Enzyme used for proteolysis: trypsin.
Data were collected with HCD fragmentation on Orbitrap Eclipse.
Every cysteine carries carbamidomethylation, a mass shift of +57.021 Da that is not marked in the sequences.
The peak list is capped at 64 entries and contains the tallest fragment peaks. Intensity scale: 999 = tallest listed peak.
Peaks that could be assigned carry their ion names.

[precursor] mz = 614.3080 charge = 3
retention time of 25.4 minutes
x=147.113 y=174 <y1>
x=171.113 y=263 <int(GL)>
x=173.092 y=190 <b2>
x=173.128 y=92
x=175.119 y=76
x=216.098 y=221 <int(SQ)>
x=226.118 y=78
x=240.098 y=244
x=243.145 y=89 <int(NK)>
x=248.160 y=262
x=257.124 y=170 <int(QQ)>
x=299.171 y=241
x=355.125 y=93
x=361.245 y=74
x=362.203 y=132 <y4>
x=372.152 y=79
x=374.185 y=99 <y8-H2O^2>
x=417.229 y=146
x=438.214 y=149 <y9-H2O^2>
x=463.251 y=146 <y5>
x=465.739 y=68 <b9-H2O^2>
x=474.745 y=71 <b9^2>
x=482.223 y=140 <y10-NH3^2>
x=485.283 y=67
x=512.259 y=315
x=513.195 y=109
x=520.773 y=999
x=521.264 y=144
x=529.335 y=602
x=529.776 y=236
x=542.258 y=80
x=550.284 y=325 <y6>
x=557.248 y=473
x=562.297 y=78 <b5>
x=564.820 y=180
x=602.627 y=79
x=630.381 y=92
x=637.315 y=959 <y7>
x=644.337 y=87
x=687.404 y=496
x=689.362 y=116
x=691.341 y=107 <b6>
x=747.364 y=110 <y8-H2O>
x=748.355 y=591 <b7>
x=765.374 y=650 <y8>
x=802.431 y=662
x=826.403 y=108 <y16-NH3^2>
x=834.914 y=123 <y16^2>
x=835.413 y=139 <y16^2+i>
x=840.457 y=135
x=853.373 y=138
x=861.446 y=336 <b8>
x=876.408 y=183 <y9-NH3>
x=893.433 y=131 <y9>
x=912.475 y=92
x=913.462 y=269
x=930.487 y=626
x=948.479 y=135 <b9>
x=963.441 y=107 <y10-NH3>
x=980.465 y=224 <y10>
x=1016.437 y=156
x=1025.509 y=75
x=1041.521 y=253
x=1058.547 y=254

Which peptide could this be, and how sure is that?
TANKFEGLSQQSSTGSAK
Estimated confidence: very high
Alternatives: none

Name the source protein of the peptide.
ArfGAP with SH3 domain, ankyrin repeat and PH domain1 (Asap1, A0A8C2MIL4), residues 885 to 902.

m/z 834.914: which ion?
The ion at m/z 834.914 is y16^2, corresponding to the last 16 residues (NKFEGLSQQSSTGSAK), charge 2+.

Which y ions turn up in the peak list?
y1, y4, y5, y6, y7, y8, y9, y10 and y16.

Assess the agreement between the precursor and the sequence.
Referenced to the computed m/z of 614.3060, the error is +3.2 ppm.